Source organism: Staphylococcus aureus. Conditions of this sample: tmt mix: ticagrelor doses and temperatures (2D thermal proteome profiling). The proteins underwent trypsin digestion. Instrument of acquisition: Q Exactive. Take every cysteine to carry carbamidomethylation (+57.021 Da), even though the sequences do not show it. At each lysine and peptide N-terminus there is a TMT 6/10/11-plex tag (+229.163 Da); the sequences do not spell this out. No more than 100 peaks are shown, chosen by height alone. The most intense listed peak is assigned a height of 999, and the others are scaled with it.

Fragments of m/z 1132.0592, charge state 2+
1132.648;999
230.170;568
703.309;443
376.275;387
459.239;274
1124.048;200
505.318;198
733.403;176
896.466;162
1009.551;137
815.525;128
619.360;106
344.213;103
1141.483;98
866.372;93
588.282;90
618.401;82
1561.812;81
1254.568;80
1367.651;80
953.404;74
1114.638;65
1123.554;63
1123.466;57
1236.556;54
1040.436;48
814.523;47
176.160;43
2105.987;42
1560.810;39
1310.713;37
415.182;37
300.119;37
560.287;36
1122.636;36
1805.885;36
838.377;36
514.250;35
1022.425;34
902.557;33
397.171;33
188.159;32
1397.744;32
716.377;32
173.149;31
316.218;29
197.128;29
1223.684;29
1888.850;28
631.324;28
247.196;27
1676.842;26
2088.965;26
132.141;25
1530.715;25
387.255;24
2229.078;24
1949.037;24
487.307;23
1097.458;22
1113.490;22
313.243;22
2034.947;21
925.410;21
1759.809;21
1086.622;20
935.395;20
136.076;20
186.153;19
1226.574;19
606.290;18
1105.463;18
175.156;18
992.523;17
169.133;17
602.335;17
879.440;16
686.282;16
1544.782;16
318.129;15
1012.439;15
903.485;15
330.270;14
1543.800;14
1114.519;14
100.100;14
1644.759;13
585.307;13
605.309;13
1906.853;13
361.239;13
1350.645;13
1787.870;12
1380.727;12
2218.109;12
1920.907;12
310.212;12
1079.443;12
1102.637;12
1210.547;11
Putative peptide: NDEDYSSTILYNNEK
Match probability: 99%
Elemental formula: C92[13C]8H153N21[15N]2O36
Calculated mass: 2262.1058 Da
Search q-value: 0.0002
Marked peaks: tag ion 230.170, b4 703.309, y1 376.275, b2 459.239, y2 505.318, y4 733.403, y5 896.466, y6 1009.551, y3 619.360, b1 344.213, b8 1141.483, b5 866.372, b3 588.282, b9 1254.568, b10 1367.651, b6 953.404, precursor-NH3++ 1123.554, b8-H2O 1123.466, b9-H2O 1236.556, b7 1040.436, y11 1560.810, y9 1310.713, a3 560.287, y7 1122.636, a5 838.377, b7-H2O 1022.425, y10 1397.744, y4-NH3 716.377, a1 316.218, y8 1223.684, b11 1530.715, y2-H2O 487.307, a8 1113.490, a6 925.410, b6-H2O 935.395, imm Y 136.076, a9 1226.574, y6-NH3 992.523, y3-NH3 602.335, y5-NH3 879.440, b4-NH3 686.282, a7 1012.439, b12 1644.759, y10-NH3 1380.727